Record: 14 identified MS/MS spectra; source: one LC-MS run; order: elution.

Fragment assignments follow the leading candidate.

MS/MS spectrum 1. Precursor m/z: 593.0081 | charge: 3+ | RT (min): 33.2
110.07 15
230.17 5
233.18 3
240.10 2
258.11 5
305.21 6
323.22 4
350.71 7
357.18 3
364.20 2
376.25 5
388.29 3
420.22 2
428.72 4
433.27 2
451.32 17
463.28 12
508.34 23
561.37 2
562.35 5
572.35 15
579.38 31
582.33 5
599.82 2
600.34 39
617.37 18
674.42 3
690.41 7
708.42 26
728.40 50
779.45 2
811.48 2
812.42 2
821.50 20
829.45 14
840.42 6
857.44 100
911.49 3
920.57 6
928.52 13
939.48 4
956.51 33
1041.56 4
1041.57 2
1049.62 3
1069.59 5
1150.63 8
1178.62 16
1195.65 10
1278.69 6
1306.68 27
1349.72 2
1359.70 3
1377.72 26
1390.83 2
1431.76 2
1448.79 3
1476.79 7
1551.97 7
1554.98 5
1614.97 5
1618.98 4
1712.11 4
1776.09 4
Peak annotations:
451.32: y1
508.34: y2
579.38: y3
708.42: y4
821.50: y5
920.57: y6
1049.62: y7
376.25: b1
463.28: b2
600.34: b3
728.40: b4
857.44: b5
956.51: b6
1069.59: b7
599.82: b8²⁺
561.37: y3-H2O
562.35: y3-NH3
690.41: y4-H2O
582.33: b3-H2O
840.42: b5-NH3
420.22: b5-H2O²⁺
939.48: b6-NH3
572.35: a3
829.45: a5
928.52: a6
240.10: int. QE-H2O
258.11: int. QE
357.18: int. QEV
110.07: imm H
305.21: whole tag
Interpretation: (tmtpro)-ASHQEVLEAGK(tmtpro)
Certainty: firm, 99%
Competing matches: n/a
Chemical formula: C65[13C]14H131N17[15N]4O24 | Protein's organism: Rattus norvegicus

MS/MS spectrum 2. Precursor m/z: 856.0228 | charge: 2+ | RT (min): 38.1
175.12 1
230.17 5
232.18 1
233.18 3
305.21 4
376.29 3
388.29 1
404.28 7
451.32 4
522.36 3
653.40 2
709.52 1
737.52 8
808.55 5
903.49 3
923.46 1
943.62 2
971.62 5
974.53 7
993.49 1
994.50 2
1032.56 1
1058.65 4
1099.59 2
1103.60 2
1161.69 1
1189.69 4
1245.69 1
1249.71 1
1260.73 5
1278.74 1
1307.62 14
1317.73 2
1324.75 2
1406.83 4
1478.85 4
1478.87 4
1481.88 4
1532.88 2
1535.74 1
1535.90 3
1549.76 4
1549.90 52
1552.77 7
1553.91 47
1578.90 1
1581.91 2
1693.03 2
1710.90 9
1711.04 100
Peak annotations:
451.32: y1
522.36: y2
653.40: y3
903.49: y5
974.53: y6
737.52: b1
808.55: b2
971.62: b3
1058.65: b4
1189.69: b5
1260.73: b6
709.52: a1
943.62: a3
1161.69: a5
1711.04: prec
305.21: whole tag
Interpretation: (tmtpro)-K(tmtpro)AYSMAK(tmtpro)
Certainty: good, 90%
Competing matches: n/a
Chemical formula: C59[13C]21H134N12[15N]6O19S | Protein's organism: Rattus norvegicus

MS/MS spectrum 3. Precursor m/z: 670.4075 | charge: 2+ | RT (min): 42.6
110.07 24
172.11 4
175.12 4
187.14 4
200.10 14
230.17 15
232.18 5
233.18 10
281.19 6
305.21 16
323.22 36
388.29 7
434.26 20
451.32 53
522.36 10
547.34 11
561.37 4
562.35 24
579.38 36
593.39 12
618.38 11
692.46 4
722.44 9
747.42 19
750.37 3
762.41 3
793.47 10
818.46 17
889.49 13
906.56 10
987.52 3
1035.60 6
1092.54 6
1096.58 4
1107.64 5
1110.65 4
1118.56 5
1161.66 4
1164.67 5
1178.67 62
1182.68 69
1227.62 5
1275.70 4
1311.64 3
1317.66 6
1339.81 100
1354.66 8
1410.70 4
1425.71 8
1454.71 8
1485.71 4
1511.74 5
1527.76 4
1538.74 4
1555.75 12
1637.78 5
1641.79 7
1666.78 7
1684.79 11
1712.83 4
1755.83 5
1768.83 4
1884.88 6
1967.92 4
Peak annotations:
451.32: y1
522.36: y2
593.39: y3
722.44: y4
793.47: y5
906.56: y6
434.26: b1
547.34: b2
618.38: b3
747.42: b4
818.46: b5
889.49: b6
1339.81: prec
305.21: whole tag
Interpretation: (tmtpro)-ELAEAAK(tmtpro)
Certainty: firm, 99%
Competing matches: n/a
Chemical formula: C47[13C]14H104N10[15N]4O18

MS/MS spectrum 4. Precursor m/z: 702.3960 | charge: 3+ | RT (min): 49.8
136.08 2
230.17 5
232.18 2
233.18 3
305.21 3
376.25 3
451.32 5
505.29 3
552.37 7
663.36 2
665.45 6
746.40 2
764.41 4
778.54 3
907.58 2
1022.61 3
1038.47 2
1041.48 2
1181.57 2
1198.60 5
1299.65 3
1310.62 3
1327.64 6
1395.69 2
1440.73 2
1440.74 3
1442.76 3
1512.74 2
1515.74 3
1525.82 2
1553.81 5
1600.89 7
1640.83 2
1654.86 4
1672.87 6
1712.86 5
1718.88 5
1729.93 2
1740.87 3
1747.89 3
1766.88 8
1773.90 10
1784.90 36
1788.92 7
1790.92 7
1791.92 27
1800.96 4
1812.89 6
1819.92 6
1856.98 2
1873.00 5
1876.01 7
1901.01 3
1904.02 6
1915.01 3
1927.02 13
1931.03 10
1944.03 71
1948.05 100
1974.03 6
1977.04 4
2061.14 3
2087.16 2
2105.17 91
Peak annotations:
451.32: y1
552.37: y2
665.45: y3
778.54: y4
907.58: y5
1022.61: y6
1600.89: y11
1729.93: y12
376.25: b1
505.29: b2
663.36: b4
764.41: b5
1198.60: b8
1327.64: b9
1440.73: b10
1553.81: b11
1654.86: b12
746.40: b5-H2O
1181.57: b8-NH3
1310.62: b9-NH3
1299.65: a9
1525.82: a11
2105.17: prec
136.08: imm Y
305.21: whole tag
Interpretation: (tmtpro)-AEGTTYRDELLTK(tmtpro)
Certainty: good, 90%
Competing matches: n/a
Chemical formula: C80[13C]14H155N19[15N]4O30 | Protein's organism: Rattus norvegicus

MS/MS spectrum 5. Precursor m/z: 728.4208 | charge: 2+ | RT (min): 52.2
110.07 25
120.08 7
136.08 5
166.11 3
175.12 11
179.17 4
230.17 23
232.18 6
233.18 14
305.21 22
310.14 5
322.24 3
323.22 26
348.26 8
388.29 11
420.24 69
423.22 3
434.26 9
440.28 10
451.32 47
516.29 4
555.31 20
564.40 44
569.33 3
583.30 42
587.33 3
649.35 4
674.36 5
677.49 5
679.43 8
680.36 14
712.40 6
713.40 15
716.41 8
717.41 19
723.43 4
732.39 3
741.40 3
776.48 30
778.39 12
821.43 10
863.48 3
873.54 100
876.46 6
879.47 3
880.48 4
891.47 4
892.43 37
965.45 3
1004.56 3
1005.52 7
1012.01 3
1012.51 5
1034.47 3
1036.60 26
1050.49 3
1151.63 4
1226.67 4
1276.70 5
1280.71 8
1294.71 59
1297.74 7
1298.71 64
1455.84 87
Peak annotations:
451.32: y1
564.40: y2
679.43: y3
776.48: y4
873.54: y5
1036.60: y6
420.24: b1
583.30: b2
680.36: b3
892.43: b5
1005.52: b6
555.31: a2
1455.84: prec
310.14: int. PPD
423.22: int. PPDI
136.08: imm Y
305.21: whole tag
Interpretation: (tmtpro)-DYPPDIK(tmtpro)
Certainty: firm, 99%
Competing matches: n/a
Chemical formula: C55[13C]14H108N10[15N]4O19 | Protein's organism: Rattus norvegicus
Further peaks fit a co-eluting peptide: (tmtpro)-ETNELLK(tmtpro)/2 at m/z 727.94, with b3 649.35, y3 677.49, b4 778.39, b5 891.47, b6 1004.56

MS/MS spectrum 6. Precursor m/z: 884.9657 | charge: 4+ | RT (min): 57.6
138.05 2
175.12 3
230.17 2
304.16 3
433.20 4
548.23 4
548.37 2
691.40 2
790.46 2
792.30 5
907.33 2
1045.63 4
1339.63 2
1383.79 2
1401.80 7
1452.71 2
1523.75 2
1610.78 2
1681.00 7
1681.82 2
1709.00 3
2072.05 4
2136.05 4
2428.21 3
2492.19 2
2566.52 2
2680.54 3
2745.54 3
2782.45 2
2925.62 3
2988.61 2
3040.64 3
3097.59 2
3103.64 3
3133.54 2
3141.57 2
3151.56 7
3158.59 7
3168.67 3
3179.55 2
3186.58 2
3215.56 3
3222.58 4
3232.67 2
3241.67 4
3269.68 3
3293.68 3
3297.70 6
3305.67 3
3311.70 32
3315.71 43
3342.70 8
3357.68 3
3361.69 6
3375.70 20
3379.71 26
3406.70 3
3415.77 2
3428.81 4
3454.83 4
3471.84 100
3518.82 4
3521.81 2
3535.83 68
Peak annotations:
175.12: y1
304.16: y2
433.20: y3
548.23: y4
792.30: y6
907.33: y7
1339.63: y8
1452.71: y9
1523.75: y10
1610.78: y11
1681.82: y12
2136.05: y16
691.40: b4
790.46: b5
1045.63: b7
1401.80: b11
1709.00: b14
2745.54: b21
2072.05: y16-CH4SO
2428.21: y20-CH4SO
2782.45: y23-CH4SO
3097.59: y26-CH4SO
1383.79: b11-H2O
2566.52: b20-CH4SO
2925.62: b23-CH4SO
3040.64: b24-CH4SO
1681.00: a14
Interpretation: (tmtpro)-AVSEVVRPASTPPIM(ox)ASAIK(tmtpro)DEDDEER
Certainty: good, 90%
Competing matches: n/a
Chemical formula: C138[13C]14H252N36[15N]4O53S | Protein's organism: Rattus norvegicus

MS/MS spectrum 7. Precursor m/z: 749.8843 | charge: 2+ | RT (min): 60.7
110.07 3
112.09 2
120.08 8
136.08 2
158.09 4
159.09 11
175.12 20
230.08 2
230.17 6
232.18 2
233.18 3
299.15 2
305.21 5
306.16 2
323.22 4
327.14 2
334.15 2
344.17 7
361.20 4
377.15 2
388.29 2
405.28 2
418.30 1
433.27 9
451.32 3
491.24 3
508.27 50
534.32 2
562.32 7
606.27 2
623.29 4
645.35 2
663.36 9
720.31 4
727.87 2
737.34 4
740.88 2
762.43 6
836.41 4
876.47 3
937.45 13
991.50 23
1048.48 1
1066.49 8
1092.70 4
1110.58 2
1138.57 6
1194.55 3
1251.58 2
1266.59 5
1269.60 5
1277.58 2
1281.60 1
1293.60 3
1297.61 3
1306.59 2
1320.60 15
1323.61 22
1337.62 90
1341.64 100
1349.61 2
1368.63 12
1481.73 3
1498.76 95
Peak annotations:
175.12: y1
361.20: y2
508.27: y3
623.29: y4
737.34: y5
836.41: y6
937.45: y7
1066.49: y8
433.27: b1
562.32: b2
663.36: b3
762.43: b4
876.47: b5
991.50: b6
1138.57: b7
158.09: y1-NH3
344.17: y2-NH3
491.24: y3-NH3
606.27: y4-NH3
720.31: y5-NH3
1048.48: y8-H2O
645.35: b3-H2O
405.28: a1
534.32: a2
1110.58: a7
740.88: prec-H2O²⁺
1498.76: prec
377.15: int. NDF
112.09: imm R-NH3
120.08: imm F
159.09: imm W
305.21: whole tag
Interpretation: (tmtpro)-QETVNDFWR
Certainty: firm, 99%
Competing matches: n/a
Chemical formula: C61[13C]7H100N16[15N]2O20 | Protein's organism: Rattus norvegicus

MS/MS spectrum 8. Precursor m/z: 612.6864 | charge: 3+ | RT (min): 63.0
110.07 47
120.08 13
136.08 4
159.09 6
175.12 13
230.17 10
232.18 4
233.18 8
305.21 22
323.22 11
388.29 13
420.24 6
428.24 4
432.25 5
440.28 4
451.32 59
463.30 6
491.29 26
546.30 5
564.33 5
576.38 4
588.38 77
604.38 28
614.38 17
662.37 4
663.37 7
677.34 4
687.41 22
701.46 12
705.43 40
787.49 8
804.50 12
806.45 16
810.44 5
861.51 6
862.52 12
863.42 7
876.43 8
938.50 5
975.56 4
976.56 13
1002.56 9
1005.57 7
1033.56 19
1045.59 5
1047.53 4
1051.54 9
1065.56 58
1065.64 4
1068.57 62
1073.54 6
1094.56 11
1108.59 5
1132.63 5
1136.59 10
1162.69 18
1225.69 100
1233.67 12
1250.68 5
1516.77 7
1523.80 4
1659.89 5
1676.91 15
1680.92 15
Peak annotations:
451.32: y1
588.38: y2
701.46: y3
491.29: b1
604.38: b2
705.43: b3
804.50: b4
861.51: b5
975.56: b6
687.41: b3-H2O
463.30: a1
576.38: a2
110.07: imm H
159.09: imm W
305.21: whole tag
Interpretation: (tmtpro)-WITVGNC(cam)LHK(tmtpro)
Certainty: firm, 99%
Competing matches: n/a
Chemical formula: C71[13C]14H136N18[15N]4O20S | Protein's organism: Rattus norvegicus

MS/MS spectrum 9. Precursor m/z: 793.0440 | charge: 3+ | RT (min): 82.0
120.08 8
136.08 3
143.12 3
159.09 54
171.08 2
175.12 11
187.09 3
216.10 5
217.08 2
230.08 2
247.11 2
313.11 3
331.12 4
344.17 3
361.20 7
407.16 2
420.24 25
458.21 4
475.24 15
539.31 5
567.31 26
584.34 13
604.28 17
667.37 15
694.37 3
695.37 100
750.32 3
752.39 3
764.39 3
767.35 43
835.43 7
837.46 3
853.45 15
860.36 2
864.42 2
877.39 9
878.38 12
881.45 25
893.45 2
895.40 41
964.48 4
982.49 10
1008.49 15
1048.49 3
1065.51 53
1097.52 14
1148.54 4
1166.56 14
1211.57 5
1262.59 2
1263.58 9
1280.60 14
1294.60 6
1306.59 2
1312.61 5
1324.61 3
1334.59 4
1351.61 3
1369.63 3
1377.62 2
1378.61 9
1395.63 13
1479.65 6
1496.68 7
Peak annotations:
175.12: y1
361.20: y2
475.24: y3
604.28: y4
767.35: y5
895.40: y6
1008.49: y7
1065.51: y8
1166.56: y9
1280.60: y10
1395.63: y11
1496.68: y12
420.24: b1
567.31: b2
695.37: b3
881.45: b4
982.49: b5
1097.52: b6
1211.57: b7
1312.61: b8
1369.63: b9
344.17: y2-NH3
458.21: y3-NH3
750.32: y5-NH3
877.39: y6-H2O
878.38: y6-NH3
1048.49: y8-NH3
1148.54: y9-H2O
1262.59: y10-H2O
1263.58: y10-NH3
1377.62: y11-H2O
1378.61: y11-NH3
1479.65: y12-NH3
864.42: b4-NH3
964.48: b5-H2O
1294.60: b8-H2O
1351.61: b9-H2O
539.31: a2
667.37: a3
853.45: a4
216.10: int. NT
217.08: int. TD
230.08: int. DN
313.11: int. TDN-H2O
331.12: int. TDN
407.16: int. YEN
120.08: imm F
136.08: imm Y
159.09: imm W
Interpretation: (tmtpro)-DFQWTDNTGLQYENWR
Certainty: firm, 99%
Competing matches: n/a
Chemical formula: C101[13C]7H150N26[15N]2O33 | Protein's organism: Rattus norvegicus

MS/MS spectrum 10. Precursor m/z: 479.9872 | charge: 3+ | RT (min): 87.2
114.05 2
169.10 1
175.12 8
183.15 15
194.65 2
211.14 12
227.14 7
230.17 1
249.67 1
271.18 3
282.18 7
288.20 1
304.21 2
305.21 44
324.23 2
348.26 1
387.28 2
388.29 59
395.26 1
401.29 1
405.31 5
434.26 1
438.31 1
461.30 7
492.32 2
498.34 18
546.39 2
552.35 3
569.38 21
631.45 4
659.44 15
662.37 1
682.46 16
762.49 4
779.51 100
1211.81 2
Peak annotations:
175.12: y1
288.20: y2
401.29: y3
498.34: y4
249.67: y4²⁺
569.38: y5
682.46: y6
779.51: y7
1211.81: y8
114.05: b1
227.14: b2
659.44: b3
271.18: y2-NH3
552.35: y5-NH3
762.49: y7-NH3
631.45: a3
169.10: int. AP
183.15: int. PL-CO
211.14: int. PL
282.18: int. PLA
324.23: int. PLL
395.26: int. LAPL
492.32: int. PLAPL
546.39: int. LK(tmtpro)
305.21: whole tag
Interpretation: (ac)-ALK(tmtpro)PLAPLLR
Certainty: firm, 99%
Competing matches: n/a
Chemical formula: C62[13C]7H121N15[15N]2O15 | Protein's organism: Rattus norvegicus

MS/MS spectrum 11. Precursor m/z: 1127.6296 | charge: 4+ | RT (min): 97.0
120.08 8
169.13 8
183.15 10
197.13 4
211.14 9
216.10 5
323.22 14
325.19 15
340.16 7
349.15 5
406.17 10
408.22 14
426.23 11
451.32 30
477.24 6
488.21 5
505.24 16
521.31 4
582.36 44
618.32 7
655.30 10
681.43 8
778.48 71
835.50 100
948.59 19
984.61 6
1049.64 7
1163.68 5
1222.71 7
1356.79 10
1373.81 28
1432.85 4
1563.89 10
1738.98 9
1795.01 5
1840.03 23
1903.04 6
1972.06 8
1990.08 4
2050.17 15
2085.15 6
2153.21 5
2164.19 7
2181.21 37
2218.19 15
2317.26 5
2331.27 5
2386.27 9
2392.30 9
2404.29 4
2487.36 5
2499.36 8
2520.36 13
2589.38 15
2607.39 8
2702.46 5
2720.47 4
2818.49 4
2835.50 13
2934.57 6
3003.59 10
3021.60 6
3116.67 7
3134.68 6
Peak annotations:
451.32: y1
582.36: y2
681.43: y3
778.48: y4
835.50: y5
948.59: y6
1049.64: y7
1163.68: y8
1373.81: y10
1738.98: b14
1840.03: b15
2050.17: b17
2181.21: b18
2392.30: b20
2520.36: b21
2607.39: b22
2720.47: b23
2835.50: b24
2934.57: b25
3021.60: b26
3134.68: b27
1356.79: y10-NH3
2164.19: b18-NH3
2589.38: b22-H2O
2702.46: b23-H2O
2818.49: b24-NH3
3003.59: b26-H2O
3116.67: b27-H2O
2153.21: a18
169.13: int. PV-CO
183.15: int. IP-CO
197.13: int. PV
211.14: int. IP
216.10: int. QS
325.19: int. PLN
340.16: int. PNQ
426.23: int. PLNT
655.30: int. PNQSID
120.08: imm F
Interpretation: (tmtpro)-NSFGVIPSTPLAIHTPLMPNQSIDVSLPLNTLGPVMK(tmtpro)
Certainty: firm, 99%
Competing matches: n/a
Chemical formula: C192[13C]14H338N46[15N]4O57S2 | Protein's organism: Rattus norvegicus

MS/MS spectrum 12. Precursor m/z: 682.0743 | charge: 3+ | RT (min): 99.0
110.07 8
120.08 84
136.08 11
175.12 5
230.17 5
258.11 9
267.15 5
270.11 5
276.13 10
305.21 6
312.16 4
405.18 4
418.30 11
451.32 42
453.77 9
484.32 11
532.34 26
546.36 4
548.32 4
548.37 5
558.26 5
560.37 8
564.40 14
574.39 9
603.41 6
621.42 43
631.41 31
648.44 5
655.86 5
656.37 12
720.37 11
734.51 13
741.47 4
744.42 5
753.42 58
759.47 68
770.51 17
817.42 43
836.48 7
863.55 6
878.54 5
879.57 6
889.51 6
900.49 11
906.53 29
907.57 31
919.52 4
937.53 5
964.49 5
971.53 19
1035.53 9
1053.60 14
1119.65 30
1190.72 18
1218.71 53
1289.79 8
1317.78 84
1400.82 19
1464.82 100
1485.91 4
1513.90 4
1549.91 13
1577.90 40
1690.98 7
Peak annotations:
451.32: y1
564.40: y2
621.42: y3
734.51: y4
863.55: y5
418.30: b1
532.34: b2
631.41: b3
759.47: b4
906.53: b5
1053.60: b6
889.51: b5-NH3
603.41: a3
878.54: a5
405.18: int. FQE
120.08: imm F
305.21: whole tag
Interpretation: (tmtpro)-LNVQFFQELGLK(tmtpro)
Certainty: firm, 99%
Competing matches: n/a
Chemical formula: C84[13C]14H156N18[15N]4O24 | Protein's organism: Rattus norvegicus

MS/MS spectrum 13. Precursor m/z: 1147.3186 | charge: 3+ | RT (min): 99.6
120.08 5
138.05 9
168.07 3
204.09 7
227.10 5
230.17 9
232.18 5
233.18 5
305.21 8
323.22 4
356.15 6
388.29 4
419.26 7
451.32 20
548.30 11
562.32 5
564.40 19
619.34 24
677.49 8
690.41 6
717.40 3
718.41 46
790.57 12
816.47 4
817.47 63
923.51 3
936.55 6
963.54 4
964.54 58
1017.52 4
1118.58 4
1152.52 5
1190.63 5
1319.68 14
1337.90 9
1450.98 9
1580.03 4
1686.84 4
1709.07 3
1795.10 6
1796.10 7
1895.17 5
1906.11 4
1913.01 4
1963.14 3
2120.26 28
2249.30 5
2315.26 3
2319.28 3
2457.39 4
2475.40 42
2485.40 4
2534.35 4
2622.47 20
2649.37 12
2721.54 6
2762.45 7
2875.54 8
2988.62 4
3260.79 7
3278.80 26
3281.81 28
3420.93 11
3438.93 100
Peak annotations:
451.32: y1
564.40: y2
677.49: y3
790.57: y4
1337.90: y6
1450.98: y7
1580.03: y8
1709.07: y9
1796.10: y10
1895.17: y11
419.26: b1
548.30: b2
619.34: b3
718.41: b4
817.47: b5
964.54: b6
1190.63: b8
1319.68: b9
690.41: a4
936.55: a6
227.10: int. PE
356.15: int. PEE
120.08: imm F
305.21: whole tag
Interpretation: (tmtpro)-NEAVVFPEEPEVSEELK(tmtpro)DLILK(tmtpro)
Certainty: firm, 99%
Competing matches: n/a
Chemical formula: C138[13C]21H258N28[15N]6O48 | Protein's organism: Rattus norvegicus

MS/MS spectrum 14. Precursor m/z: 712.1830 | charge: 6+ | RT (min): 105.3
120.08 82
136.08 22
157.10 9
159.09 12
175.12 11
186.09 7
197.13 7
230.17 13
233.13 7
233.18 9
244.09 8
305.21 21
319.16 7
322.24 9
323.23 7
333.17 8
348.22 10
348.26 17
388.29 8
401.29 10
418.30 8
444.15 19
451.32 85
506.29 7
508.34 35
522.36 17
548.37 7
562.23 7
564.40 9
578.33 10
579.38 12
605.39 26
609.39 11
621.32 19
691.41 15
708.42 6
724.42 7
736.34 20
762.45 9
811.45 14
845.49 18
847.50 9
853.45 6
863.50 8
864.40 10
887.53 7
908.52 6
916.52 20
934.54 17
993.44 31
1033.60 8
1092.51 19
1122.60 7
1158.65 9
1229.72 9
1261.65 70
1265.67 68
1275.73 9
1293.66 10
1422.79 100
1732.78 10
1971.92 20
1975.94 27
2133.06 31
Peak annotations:
451.32: y1
522.36: y2
609.39: y3
724.42: y4
811.45: y5
506.29: b3
621.32: b4
736.34: b5
864.40: b6
993.44: b7
1092.51: b8
562.23: int. PYWD
120.08: imm F
136.08: imm Y
159.09: imm W
305.21: whole tag
Interpretation: (tmtpro)-GSGDDQEVLFDQILMGQVDFPSPYWDNVSDSAK(tmtpro)
Certainty: good, 90%
Competing matches: n/a
Chemical formula: C177[13C]14H285N41[15N]4O63S

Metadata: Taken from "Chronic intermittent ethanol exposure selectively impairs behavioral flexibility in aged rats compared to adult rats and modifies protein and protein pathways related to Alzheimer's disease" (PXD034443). This one is from Rattus norvegicus. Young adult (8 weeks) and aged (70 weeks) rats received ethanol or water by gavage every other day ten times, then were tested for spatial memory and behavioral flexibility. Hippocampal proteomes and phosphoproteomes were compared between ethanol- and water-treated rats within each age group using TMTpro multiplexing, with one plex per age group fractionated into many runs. Protease used: trypsin. Measured on Q Exactive HF.